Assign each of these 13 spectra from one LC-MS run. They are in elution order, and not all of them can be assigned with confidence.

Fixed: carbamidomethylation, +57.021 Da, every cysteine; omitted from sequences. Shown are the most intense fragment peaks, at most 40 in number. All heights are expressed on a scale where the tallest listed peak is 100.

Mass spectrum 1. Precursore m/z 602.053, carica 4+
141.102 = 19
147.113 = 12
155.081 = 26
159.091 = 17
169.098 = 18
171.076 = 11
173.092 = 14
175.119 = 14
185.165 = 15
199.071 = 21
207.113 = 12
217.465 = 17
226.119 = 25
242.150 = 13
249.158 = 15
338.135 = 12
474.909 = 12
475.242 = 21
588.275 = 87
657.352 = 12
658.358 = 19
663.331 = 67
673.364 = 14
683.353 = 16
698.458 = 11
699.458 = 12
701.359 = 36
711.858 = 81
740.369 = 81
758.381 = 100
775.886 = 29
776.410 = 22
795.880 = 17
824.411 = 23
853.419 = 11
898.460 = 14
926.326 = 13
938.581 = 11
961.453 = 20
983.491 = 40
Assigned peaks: 175.119 = y1 | 663.331 = y13 2+ | 711.858 = y14 2+ | 474.909 = y14 3+ | 740.369 = y15 2+ | 775.886 = y16 2+ | 824.411 = y17 2+ | 588.275 = b6 | 701.359 = b7 | 758.381 = b8 | 983.491 = b11 | 683.353 = b7-H2O | 673.364 = a7 | 141.102 = internal PA-CO | 155.081 = internal GP | 169.098 = internal PA | 171.076 = internal P[Oxidation]G | 226.119 = internal GPA
What it could be:
1. RGSTGEIGPAGPP[Oxidation]GP[Oxidation]P[Oxidation]GLRGNP[Oxidation]GSR (doubtful, 35%)
Neutral mass: 2404.183 Da

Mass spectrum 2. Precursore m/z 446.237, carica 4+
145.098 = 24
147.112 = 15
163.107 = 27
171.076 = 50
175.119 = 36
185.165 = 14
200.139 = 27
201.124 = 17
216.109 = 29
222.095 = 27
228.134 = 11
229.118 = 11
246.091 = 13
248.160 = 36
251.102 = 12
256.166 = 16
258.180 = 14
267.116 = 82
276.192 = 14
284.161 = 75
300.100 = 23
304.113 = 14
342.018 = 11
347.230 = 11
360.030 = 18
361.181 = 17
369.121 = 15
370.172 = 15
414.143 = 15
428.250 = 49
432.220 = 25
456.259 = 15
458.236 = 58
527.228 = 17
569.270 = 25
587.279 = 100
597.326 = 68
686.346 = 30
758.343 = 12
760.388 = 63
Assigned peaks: 175.119 = y1 | 361.181 = y3 | 432.220 = y4 | 758.343 = y8 | 456.259 = b8 2+
What it could be:
1. ARRPETSLLGGT[Dehydrated]EAGER (doubtful, 20%)
2. ARRPETSLLGGTE[Dehydrated]AGER (doubtful, 15%)
These differ only in where the modification sits.
Neutral mass: 1780.919 Da

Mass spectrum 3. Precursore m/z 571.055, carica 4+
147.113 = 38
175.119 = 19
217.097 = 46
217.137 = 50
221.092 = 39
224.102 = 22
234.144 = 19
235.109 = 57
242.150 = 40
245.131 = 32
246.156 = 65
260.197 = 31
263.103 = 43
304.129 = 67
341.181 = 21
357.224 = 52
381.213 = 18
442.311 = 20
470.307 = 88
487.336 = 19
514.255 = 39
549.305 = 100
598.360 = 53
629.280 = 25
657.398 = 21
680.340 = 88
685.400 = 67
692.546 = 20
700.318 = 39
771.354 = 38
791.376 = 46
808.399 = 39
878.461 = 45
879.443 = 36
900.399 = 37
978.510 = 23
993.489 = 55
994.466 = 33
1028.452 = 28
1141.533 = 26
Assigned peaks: 175.119 = y1 | 246.156 = y2 | 514.255 = y4 | 629.280 = y5 | 700.318 = y6 | 771.354 = y7 | 900.399 = y8 | 1028.452 = y9 | 1141.533 = y10 | 357.224 = b3 | 470.307 = b4 | 598.360 = b5 | 685.400 = b6 | 442.311 = a4 | 657.398 = a6 | 341.181 = internal PSGV
What it could be:
1. RTVIQSPSGVILQEAADMHAR at M+2 (confident, 99%)
Chemical formula: C96H163N31O31S | Neutral mass: 2280.191 Da (M+2 peak)

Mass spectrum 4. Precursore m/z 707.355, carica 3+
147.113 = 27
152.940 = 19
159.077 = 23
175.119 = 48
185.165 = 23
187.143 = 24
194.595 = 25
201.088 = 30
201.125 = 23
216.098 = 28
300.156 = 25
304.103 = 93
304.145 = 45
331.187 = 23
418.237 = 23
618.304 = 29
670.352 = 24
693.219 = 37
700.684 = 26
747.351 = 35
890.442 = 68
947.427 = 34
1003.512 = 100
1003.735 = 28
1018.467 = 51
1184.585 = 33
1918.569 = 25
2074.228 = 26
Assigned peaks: 147.113 = y1 | 418.237 = y4 | 618.304 = y6 | 747.351 = y7 | 947.427 = y9 | 1018.467 = y10 | 670.352 = b6 | 890.442 = b8 | 1003.512 = b9 | 300.156 = internal VAE
What it could be:
1. ARAELEYGLVAEAEAEAAEK (fairly confident, 90%)
Chemical formula: C91H146N24O34 | Neutral mass: 2119.043 Da

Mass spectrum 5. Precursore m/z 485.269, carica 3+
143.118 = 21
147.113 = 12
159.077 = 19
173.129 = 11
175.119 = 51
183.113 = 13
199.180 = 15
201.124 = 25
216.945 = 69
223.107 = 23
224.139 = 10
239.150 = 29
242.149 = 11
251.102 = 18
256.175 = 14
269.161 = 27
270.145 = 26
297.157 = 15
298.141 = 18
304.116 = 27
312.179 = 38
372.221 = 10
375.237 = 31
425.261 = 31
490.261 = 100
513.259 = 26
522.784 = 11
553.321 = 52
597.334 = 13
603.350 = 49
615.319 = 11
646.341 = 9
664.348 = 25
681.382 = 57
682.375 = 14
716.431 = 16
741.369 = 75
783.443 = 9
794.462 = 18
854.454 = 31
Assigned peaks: 175.119 = y1 | 312.179 = y2 | 425.261 = y3 | 553.321 = y4 | 681.382 = y5 | 794.462 = y6 | 522.784 = y8 2+ | 297.157 = b3 | 664.348 = y5-NH3 | 269.161 = a3
What it could be:
1. NS[Dehydrated]LISYIQQIHR (leaning, 65%)
2. NSLIS[Dehydrated]YIQQIHR (doubtful, 15%)
These differ only in where the modification sits.
Neutral mass: 1452.785 Da

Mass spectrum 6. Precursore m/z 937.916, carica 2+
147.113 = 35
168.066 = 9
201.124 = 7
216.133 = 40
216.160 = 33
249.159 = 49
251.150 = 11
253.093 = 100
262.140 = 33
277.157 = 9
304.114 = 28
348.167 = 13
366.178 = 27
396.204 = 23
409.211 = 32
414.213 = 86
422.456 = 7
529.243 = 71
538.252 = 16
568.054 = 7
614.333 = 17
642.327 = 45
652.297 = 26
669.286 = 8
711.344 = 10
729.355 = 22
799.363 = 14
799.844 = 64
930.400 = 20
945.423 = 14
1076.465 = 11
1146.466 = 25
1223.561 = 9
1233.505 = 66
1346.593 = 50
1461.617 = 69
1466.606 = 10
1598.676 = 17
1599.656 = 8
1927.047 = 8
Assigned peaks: 147.113 = y1 | 262.140 = y2 | 409.211 = y3 | 538.252 = y4 | 652.297 = y5 | 799.363 = y6 | 930.400 = y7 | 1146.466 = y9 | 1233.505 = y10 | 1346.593 = y11 | 1461.617 = y12 | 1598.676 = y13 | 799.844 = y13 2+ | 277.157 = b2 | 414.213 = b3 | 529.243 = b4 | 642.327 = b5 | 729.355 = b6 | 945.423 = b8 | 1076.465 = b9 | 1223.561 = b10 | 669.286 = b11 2+ | 1466.606 = b12 | 396.204 = b3-H2O | 711.344 = b6-H2O | 249.159 = a2 | 614.333 = a5 | 201.124 = internal LS | 251.150 = internal IH | 253.093 = internal HD | 304.114 = internal SSE | 366.178 = internal IHD
What it could be:
1. YIHDLSSEMFNEFDK (confident, 99%)
Chemical formula: C84H119N19O28S | Neutral mass: 1873.817 Da

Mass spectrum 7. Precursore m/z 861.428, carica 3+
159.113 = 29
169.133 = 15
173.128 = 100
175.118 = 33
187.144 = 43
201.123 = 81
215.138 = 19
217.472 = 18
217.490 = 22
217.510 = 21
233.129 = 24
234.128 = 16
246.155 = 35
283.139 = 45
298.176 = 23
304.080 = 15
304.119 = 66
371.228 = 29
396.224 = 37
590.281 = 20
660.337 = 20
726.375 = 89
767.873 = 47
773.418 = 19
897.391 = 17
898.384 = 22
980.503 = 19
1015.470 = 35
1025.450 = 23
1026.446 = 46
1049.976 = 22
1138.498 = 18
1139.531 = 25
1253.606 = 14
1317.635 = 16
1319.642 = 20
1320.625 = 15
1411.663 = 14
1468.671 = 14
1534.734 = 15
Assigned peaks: 175.118 = y1 | 726.375 = y6 | 1015.470 = y9 | 1411.663 = y13 | 1468.671 = y14 | 201.123 = b2 | 371.228 = b4 | 173.128 = a2
What it could be:
1. SLLGLDSGELQGGPELSSDPSMHVR at M+1 (fairly confident, 90%)
Chemical formula: C108H177N31O40S | Neutral mass: 2581.262 Da (M+1 peak)

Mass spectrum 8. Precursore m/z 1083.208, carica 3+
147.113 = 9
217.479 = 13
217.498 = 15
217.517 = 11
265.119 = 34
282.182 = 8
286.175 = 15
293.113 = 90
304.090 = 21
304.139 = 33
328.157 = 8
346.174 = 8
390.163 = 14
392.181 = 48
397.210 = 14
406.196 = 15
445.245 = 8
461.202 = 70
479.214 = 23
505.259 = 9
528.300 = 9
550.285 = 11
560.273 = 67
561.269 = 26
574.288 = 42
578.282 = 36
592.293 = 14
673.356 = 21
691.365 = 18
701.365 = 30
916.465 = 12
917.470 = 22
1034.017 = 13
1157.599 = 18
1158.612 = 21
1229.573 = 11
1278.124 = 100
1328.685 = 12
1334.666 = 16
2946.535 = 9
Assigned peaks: 1034.017 = y21 2+ | 1278.124 = y25 2+ | 1334.666 = y26 2+ | 293.113 = b2 | 392.181 = b3 | 479.214 = b4 | 578.282 = b5 | 691.365 = b6 | 461.202 = b4-H2O | 560.273 = b5-H2O | 673.356 = b6-H2O | 265.119 = a2 | 550.285 = a5 | 286.175 = internal VSV | 390.163 = internal PEY
What it could be:
1. YEVSVIPEYVSGPGSPLTGNAATEEVRGNPR at M+2 (tentative, 60%)
Neutral mass: 3246.602 Da (M+2 peak)

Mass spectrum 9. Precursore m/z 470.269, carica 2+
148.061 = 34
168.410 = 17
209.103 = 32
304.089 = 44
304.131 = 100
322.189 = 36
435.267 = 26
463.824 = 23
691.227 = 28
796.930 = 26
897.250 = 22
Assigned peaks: 148.061 = y1 | 209.103 = b2 | 322.189 = b3 | 435.267 = b4
What it could be:
1. AHIIPFLE (confident, 99%)
Chemical formula: C46H70N10O11 | Neutral mass: 938.523 Da

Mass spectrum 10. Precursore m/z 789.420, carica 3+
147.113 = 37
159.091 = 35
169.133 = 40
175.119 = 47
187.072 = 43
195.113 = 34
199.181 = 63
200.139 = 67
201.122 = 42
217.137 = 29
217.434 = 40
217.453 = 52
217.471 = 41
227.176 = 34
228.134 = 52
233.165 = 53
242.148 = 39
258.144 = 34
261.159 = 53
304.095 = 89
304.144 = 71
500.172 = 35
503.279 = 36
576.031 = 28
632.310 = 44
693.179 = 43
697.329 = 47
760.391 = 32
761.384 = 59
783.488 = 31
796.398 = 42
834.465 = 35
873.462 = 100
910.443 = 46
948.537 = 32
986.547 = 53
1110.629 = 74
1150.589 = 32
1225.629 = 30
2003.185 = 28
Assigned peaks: 147.113 = y1 | 503.279 = y4 | 873.462 = y7 | 986.547 = y8 | 697.329 = b6 | 796.398 = b7 | 910.443 = b8 | 258.144 = y2-H2O
What it could be:
1. VMDTHLVNIQEVILQENLEK at M+1 (fairly confident, 90%)
Chemical formula: C103H173N27O34S | Neutral mass: 2365.238 Da (M+1 peak)

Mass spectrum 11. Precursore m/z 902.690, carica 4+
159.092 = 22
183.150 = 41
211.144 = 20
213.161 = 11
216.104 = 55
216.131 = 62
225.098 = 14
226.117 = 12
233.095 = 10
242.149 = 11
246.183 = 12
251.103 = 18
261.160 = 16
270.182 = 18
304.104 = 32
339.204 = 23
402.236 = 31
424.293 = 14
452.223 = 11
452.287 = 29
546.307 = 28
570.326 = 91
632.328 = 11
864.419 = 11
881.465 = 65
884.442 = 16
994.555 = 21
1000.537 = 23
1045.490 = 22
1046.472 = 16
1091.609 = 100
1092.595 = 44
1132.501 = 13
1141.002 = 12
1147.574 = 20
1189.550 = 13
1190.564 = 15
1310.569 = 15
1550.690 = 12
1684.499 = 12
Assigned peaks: 246.183 = y2 | 881.465 = y9 | 994.555 = y10 | 1091.609 = y11 | 546.307 = y11 2+ | 225.098 = b2 | 452.223 = b4 | 1045.490 = b9 | 1132.501 = b10 | 1141.002 = b21-NH3 2+
What it could be:
1. SHLNFSMLDSPALHCQPSTSSAFPIGSSGFSLVK at M+1 (tentative, 60%)
Neutral mass: 3606.731 Da (M+1 peak)

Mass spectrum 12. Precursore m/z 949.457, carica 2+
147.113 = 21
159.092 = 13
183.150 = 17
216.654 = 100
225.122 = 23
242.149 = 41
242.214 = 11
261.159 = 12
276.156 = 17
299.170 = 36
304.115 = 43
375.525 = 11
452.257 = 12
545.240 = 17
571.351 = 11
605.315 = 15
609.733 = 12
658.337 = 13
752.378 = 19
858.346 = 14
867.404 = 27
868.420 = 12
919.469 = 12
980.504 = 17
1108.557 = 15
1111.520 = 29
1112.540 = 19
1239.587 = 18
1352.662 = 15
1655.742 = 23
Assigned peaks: 147.113 = y1 | 276.156 = y2 | 605.315 = y5 | 752.378 = y6 | 867.404 = y7 | 980.504 = y8 | 1111.520 = y9 | 1239.587 = y10 | 1352.662 = y11 | 1655.742 = y14 | 242.149 = b2 | 299.170 = b3 | 545.240 = b5 | 225.122 = b2-NH3
What it could be:
1. LQGMDIQMIDFTDIEK at M+1 (confident, 99%)
Chemical formula: C82H133N19O28S2 | Neutral mass: 1896.899 Da (M+1 peak)

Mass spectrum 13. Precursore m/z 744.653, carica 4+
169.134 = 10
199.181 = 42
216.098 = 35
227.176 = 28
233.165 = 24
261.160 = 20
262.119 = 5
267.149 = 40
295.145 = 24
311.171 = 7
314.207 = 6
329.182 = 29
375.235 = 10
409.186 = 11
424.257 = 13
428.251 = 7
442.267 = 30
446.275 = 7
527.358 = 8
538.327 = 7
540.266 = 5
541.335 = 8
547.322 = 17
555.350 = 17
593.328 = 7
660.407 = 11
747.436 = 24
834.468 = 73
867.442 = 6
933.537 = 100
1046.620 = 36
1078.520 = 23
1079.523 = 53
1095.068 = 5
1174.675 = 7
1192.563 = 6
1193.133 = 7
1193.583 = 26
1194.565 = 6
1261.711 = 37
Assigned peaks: 1095.068 = y18 2+ | 1193.133 = y20 2+ | 867.442 = y22 3+ | 261.160 = b2 | 233.165 = a2
What it could be:
1. IFLSQPVTLLDIYTHWQQTSEIGRK at M+2 (doubtful, 35%)
Neutral mass: 2974.583 Da (M+2 peak)

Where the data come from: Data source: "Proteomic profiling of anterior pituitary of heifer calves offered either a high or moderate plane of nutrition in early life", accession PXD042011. The biological source of the sample is Bos taurus. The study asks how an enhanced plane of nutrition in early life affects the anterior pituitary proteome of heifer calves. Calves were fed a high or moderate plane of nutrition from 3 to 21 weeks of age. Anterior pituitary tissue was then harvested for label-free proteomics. Conditions of this sample: material: anterior pituitary; time: 21 weeks of age. Protein cleavage by trypsin. Acquisition: HCD on Q Exactive HF.